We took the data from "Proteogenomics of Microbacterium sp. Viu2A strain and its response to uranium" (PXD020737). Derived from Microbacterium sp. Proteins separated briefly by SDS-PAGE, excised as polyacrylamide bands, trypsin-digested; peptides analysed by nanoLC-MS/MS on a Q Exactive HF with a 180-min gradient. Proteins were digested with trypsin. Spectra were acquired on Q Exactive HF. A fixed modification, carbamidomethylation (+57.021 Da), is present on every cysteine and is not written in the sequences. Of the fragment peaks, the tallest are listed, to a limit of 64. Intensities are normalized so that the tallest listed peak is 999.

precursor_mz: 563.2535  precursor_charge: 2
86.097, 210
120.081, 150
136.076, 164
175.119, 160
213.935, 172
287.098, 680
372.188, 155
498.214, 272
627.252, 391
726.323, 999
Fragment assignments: y1 +R (175.119), y3 +YC (498.214), y4 +E (627.252), y5 +V (726.323), b4 (287.098), imm. L/I (86.097), imm. Y (136.076)
Candidate sequences:
* DGGGIVEYCR: moderate
* DGGGLVEYCR: very low
Leucine and isoleucine cannot be told apart here.
Observed mass: 1124.492 Da